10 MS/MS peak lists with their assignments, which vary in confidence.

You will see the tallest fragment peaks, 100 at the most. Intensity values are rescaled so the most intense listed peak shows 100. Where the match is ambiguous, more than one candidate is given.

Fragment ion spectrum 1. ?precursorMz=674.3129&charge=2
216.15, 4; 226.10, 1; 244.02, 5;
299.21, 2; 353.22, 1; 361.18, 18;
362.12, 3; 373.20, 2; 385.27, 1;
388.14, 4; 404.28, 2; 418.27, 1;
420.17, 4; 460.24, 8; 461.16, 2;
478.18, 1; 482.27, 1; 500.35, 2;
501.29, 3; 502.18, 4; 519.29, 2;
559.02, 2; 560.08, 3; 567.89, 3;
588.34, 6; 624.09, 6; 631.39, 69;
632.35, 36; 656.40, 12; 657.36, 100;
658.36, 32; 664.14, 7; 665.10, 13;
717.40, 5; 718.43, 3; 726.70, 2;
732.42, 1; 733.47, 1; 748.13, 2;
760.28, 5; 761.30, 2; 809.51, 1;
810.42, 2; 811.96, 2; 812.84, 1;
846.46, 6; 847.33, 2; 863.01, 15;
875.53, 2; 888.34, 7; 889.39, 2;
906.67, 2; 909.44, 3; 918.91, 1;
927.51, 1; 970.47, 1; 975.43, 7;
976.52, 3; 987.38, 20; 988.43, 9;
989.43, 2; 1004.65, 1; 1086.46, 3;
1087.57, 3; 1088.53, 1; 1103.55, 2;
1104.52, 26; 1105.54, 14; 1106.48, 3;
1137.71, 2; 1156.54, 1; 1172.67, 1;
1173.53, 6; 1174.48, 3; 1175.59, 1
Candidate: [Carbamidomethyl]-SVEEEEQVWR 70%
Labelled peaks: y2 361.18; y3 460.24; y4 588.34; y5 717.40; y6 846.46; y7 975.43; y8 1104.52; b2 244.02; b3 373.20; b4 502.18; b5 631.39; b6 760.28; b7 888.34; b8 987.38; b9 1173.53; y8-18 1086.46; a2 216.15; precursor-18(2+) 665.10; y2 13C 362.12; y3 13C 461.16; b5 13C 632.35; b6 13C 761.30; y6 13C 847.33; b7 13C 889.39; y7 13C 976.52; b8 13C 988.43; y8 13C 1105.54; b9 13C 1174.48

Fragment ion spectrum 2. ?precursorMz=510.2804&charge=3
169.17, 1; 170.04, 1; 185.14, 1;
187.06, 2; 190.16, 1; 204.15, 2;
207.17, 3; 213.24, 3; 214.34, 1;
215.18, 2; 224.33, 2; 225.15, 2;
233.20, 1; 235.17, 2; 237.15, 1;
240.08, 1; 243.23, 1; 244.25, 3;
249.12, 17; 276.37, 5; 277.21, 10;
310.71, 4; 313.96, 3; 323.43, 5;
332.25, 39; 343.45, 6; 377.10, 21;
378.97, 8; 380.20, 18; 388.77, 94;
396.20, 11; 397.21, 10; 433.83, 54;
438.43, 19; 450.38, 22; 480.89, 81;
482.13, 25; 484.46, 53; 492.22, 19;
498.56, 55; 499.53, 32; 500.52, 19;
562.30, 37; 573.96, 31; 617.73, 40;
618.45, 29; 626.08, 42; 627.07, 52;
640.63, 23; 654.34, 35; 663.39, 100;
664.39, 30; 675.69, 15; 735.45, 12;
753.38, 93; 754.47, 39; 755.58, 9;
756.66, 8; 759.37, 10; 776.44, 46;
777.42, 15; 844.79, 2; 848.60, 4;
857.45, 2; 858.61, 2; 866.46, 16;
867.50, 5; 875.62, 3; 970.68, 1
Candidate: YLYTLVITDK[Carbamyl]EK 80%; else YLYTLVITDKEK[Carbamyl] 10%
Labelled peaks under the best match: y2 276.37; y4 562.30; y5 663.39; y5(2+) 332.25; y6 776.44; y6(2+) 388.77; y7 875.62; y7(2+) 438.43; y10(2+) 627.07; b2 277.21; b5 654.34; b6 753.38; b6(2+) 377.10; b7 866.46; b7(2+) 433.83; b8(2+) 484.46; y6-17 759.37; y7-18 857.45; b6-18 735.45; b7-18 848.60; a2 249.12; y6-17(2+) or y6-18(2+) 380.20; b10-18(2+) or y10-17(2+) 618.45; y5 13C 664.39; b6 13C 754.47; y6 13C 777.42; b7 13C 867.50

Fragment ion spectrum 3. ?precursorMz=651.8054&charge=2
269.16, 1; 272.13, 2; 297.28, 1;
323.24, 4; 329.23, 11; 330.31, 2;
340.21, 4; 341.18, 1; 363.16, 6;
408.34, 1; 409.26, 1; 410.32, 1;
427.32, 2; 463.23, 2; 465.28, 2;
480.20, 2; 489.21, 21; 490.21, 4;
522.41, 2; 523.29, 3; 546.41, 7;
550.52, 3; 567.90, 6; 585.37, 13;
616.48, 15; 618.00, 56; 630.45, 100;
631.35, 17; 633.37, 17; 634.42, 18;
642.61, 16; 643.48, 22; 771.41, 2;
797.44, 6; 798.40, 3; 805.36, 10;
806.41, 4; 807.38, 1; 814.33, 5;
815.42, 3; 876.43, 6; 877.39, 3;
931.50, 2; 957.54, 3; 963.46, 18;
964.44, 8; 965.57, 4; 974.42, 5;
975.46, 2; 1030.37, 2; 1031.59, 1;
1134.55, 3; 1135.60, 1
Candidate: unassigned

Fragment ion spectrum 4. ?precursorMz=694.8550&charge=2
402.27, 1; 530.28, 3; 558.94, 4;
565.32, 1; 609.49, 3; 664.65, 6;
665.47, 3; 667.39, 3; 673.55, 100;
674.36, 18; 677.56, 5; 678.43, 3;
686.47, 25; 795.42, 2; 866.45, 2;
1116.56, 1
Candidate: [Carbamyl]-KTSYAQHQQVR 40%; else K[Carbamyl]TSYAQHQQVR 35%
Labelled peaks under the best match: y3 402.27; y4 530.28; y5 667.39; y6 795.42; y7 866.45; y9 1116.56; y9(2+) 558.94; y10(2+) 609.49

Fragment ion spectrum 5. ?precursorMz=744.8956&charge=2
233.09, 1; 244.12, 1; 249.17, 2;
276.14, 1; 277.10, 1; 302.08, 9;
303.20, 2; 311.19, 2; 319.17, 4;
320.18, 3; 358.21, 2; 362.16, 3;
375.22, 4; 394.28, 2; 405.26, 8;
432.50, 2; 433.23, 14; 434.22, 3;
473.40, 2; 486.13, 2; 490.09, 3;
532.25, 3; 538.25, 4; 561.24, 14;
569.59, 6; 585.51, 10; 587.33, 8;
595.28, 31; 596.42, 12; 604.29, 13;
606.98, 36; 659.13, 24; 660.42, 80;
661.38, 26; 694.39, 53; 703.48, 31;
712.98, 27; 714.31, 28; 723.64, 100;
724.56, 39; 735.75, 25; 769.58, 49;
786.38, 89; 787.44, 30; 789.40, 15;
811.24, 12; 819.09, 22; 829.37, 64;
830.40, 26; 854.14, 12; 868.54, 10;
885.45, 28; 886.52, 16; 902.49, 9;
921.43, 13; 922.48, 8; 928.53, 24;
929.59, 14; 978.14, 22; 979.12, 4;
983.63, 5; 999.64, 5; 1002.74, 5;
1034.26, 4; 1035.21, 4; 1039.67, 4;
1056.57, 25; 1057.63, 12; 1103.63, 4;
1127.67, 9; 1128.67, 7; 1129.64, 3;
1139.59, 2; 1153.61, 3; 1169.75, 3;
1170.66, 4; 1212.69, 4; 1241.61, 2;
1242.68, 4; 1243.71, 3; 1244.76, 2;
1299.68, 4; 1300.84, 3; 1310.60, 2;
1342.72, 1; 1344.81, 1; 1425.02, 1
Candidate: [Carbamyl]-AMEDGGVKLLKER 40%; else RSGSQALEVTRER 10%
Labelled peaks under the best match: y6 786.38; y7 885.45; y9 999.64; b3 375.22; b4 490.09; b6 604.29; y7-17 868.54; precursor-18(2+) 735.75; y6 13C 787.44; y7 13C 886.52

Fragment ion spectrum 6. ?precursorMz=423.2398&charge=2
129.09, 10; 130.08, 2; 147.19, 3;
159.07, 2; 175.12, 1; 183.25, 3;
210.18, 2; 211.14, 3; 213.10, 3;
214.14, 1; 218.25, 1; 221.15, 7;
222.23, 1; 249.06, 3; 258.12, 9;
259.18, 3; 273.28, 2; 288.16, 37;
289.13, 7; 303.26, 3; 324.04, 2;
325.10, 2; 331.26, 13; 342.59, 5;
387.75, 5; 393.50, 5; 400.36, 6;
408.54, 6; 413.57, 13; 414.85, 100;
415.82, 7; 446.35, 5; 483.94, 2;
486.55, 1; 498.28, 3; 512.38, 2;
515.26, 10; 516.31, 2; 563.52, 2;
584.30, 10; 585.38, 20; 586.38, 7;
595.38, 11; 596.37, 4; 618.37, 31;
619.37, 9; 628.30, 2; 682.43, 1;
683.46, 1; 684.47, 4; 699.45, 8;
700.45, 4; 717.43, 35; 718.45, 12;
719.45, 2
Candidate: KVGDDIAK 90%
Labelled peaks: y1 147.19; y3 331.26; y4 446.35; y6 618.37; y7 717.43; b4 400.36; b5 515.26; b5(2+) 258.12; b6 628.30; y1-18 129.09; b2-18 210.18; b2-17 211.14; b5-17 498.28; b7-17 682.43; b5 13C 516.31; y6 13C 619.37; y7 13C 718.45

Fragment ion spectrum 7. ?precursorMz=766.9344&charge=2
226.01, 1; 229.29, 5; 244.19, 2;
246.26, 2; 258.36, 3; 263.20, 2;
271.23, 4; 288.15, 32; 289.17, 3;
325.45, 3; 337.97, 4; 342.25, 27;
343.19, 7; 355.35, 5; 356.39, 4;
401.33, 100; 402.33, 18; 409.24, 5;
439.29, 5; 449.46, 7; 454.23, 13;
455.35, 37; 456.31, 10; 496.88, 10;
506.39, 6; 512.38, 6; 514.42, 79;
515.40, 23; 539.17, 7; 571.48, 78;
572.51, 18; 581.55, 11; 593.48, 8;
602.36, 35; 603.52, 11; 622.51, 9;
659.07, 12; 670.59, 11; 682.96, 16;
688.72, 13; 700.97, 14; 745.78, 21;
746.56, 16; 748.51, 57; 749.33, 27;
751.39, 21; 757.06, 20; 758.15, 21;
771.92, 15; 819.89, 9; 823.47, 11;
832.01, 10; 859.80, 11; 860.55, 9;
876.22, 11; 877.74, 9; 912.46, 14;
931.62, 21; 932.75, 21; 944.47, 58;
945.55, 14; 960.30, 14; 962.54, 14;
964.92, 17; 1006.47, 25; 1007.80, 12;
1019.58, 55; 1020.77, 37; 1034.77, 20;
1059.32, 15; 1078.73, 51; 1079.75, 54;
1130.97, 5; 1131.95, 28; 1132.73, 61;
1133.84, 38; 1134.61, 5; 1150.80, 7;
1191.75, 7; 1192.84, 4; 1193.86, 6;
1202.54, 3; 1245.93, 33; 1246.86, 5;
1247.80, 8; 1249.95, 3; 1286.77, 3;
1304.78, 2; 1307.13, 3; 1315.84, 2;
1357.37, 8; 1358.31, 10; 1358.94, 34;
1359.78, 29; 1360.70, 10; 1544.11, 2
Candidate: [Carbamyl]-GGALLFC[Carbamidomethyl]TVGILLR 90%
Labelled peaks: y2 288.15; y3 401.33; y4 514.42; y5 571.48; y6 670.59; y8 931.62; y9 1078.73; y10 1191.75; y11 1304.78; y12(2+) 688.72; b3 229.29; b4 342.25; b5 455.35; b6 602.36; b9 962.54; b10 1019.58; b11 1132.73; b12 1245.93; b13 1358.94; y2-17 271.23; y11-18 1286.77; b9-18 944.47; precursor-18(2+) 758.15; y3 13C 402.33; b5 13C 456.31; y4 13C 515.40; y5 13C 572.51; b6 13C 603.52; b9-18 13C 945.55; b10 13C 1020.77; b11 13C 1133.84; y10 13C 1192.84; b12 13C 1246.86; b13 13C 1359.78

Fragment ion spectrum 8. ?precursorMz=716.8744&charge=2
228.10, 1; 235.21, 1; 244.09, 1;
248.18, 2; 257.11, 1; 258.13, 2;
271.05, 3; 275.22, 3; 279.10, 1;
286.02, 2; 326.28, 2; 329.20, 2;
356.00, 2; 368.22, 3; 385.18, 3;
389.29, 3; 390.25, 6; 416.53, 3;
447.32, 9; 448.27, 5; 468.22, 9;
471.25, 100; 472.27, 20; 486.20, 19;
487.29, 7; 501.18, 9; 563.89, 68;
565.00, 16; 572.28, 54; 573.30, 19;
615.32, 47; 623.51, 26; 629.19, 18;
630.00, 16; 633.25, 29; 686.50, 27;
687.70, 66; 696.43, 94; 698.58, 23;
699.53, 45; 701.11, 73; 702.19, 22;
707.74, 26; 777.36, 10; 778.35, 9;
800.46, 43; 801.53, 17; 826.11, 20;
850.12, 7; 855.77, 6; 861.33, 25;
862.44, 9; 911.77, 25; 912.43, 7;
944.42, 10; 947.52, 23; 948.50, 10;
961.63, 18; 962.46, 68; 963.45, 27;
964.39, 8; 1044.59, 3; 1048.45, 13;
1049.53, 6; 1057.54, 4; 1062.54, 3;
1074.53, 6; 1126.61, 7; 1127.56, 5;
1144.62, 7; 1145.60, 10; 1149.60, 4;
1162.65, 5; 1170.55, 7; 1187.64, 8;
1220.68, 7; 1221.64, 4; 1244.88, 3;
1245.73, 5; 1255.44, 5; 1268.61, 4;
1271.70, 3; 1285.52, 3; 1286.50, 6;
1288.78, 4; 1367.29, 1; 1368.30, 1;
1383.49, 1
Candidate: [Carbamyl]-NINTFVETPVQK 85%
Labelled peaks: y2 275.22; y4 471.25; y5 572.28; y7 800.46; y8 947.52; y9 1048.45; y10 1162.65; b2 271.05; b3 385.18; b4 486.20; b5 633.25; b7 861.33; b8 962.46; b11 1286.50; y2-18 257.11; y2-17 258.13; y10-18 1144.62; y10-17 1145.60; b3-17 368.22; b4-18 468.22; b5-18 615.32; b8-18 944.42; b11-18 1268.61; precursor-18(2+) 707.74; y4 13C 472.27; b4 13C 487.29; y5 13C 573.30; y7 13C 801.53; b7 13C 862.44; y8 13C 948.50; b8 13C 963.45; y9 13C 1049.53

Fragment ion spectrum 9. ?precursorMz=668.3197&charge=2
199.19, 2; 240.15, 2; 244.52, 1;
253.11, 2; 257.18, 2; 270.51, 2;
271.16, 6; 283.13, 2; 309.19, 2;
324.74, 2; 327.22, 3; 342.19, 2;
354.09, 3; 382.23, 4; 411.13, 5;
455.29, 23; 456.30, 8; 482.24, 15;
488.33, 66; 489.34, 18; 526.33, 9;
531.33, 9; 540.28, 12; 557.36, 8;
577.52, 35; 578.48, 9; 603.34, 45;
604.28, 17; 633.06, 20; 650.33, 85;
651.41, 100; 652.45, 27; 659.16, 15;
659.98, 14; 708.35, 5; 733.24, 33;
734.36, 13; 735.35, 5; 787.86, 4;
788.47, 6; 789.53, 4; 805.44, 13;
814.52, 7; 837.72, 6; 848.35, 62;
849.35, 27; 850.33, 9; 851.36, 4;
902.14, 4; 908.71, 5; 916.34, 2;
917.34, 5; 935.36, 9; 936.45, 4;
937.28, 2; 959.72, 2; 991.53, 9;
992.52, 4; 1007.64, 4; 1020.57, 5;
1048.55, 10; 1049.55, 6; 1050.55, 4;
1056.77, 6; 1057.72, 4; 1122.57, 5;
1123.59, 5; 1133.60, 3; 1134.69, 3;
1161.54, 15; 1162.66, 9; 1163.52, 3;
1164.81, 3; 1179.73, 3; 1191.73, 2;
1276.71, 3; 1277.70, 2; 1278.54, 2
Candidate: [Carbamidomethyl]-RMGESDDSILR 55%; else RM[Carbamidomethyl]GESDDSILR 10%; else RMGE[Carbamidomethyl]SDDSILR 10%
Labelled peaks under the best match: y4 488.33; y5 603.34; y7 805.44; y9 991.53; y10 1122.57; b4 531.33; b6 733.24; b7 848.35; b8 935.36; b9 1048.55; b10 1161.54; y2-17 271.16; y7-17 788.47; b2-18 327.22; b8-18 917.34; a10 1133.60; precursor-18(2+) 659.16; y4 13C 489.34; y5 13C 604.28; b6 13C 734.36; y7-17 13C 789.53; b7 13C 849.35; b8 13C 936.45; y9 13C 992.52; b9 13C 1049.55; b10 13C 1162.66

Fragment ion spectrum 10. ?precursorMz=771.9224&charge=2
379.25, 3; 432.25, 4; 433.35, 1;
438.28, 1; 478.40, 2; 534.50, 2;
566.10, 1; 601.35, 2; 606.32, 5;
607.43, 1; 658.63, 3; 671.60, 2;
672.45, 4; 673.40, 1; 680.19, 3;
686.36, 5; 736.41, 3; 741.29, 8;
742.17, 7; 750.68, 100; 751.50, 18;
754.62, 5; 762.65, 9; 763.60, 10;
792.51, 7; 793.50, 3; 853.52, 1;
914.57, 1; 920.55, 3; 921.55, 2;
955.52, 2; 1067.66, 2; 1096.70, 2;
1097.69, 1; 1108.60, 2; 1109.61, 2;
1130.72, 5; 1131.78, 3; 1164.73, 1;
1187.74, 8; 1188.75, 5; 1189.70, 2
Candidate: [Carbamyl]-PSKGPLQSVQVFGR 80%; else PSK[Carbamyl]GPLQSVQVFGR 5%
Labelled peaks under the best match: y3 379.25; y4 478.40; y7 792.51; y10 1130.72; y11 1187.74; y12(2+) 658.63; b7 751.50; b11 1164.73; precursor-18(2+) 762.65; y7 13C 793.50; y10 13C 1131.78; y11 13C 1188.75

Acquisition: Organisms in this study: Homo sapiens and Mus musculus. Proteolysis was carried out with trypsin. Low-resolution MS/MS; allow 0.5 m/z on fragment masses.